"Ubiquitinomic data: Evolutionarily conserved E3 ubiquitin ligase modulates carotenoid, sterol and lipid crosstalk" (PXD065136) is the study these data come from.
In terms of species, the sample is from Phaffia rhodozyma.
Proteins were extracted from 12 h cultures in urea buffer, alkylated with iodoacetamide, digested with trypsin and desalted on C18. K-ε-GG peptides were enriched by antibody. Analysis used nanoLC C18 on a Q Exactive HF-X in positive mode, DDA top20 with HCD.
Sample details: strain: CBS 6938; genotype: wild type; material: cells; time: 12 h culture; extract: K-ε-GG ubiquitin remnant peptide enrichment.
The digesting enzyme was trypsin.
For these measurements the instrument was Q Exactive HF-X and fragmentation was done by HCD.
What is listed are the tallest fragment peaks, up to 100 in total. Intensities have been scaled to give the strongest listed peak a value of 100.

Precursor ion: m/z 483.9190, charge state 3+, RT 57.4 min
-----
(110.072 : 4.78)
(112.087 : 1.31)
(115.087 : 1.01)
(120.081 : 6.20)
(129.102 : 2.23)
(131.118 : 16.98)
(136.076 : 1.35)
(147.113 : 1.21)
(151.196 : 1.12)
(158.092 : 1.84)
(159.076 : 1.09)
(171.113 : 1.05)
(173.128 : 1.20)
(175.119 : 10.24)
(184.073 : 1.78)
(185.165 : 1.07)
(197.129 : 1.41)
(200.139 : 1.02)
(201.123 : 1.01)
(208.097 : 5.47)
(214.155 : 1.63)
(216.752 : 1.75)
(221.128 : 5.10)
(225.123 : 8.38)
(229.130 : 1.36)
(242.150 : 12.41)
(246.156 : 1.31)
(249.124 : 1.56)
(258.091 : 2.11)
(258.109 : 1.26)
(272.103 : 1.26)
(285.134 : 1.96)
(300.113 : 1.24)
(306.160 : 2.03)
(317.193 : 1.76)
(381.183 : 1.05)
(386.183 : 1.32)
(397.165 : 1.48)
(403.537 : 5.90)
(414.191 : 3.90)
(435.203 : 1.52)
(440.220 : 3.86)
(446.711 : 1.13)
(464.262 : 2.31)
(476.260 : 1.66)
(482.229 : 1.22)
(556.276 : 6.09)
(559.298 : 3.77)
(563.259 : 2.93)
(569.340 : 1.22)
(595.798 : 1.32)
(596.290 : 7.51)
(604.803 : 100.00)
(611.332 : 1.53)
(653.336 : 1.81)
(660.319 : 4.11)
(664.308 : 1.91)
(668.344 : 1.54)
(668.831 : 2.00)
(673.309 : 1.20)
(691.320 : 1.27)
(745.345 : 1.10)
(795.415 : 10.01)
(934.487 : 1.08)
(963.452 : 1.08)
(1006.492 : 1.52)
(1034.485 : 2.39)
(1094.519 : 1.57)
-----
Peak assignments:
175.12 → y1 +R
246.16 → y2 +A
317.19 → y3 +A
464.26 → y4 +F
611.33 → y5 +F
795.42 → y7 +PS
476.26 → y8^2+ +R
556.28 → y9^2+ +C[+57.0215]
604.80 → y10^2+ +P
403.54 → y10^3+
668.83 → y11^2+ +Q
242.15 → b2 +LQ
158.09 → y1-17
229.13 → y2-17
934.49 → y8-17
1094.52 → y9-17
595.80 → y10-18^2+
596.29 → y10-17^2+
660.32 → y11-17^2+
225.12 → b2-17
214.16 → a2
258.09 → int(PC[+57.0215])
414.19 → int(PC[+57.0215]R)
745.35 → int(PC[+57.0215]RPSF)
112.09 → Imm-R-17
120.08 → Imm-F
Best candidate: LQPC[+57.0215]RPSFFAAR
ID confidence: firm, 99%
Formula: C65H100N20O16S
Cleavages seen: 10 of 11
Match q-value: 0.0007
From protein: Extracellular metalloproteinase (A0A0F7SER1)
Location: 783-794
Protein's organism: Phaffia rhodozyma
Measured neutral mass: 1448.735 Da
Order taken from the database: P6-S7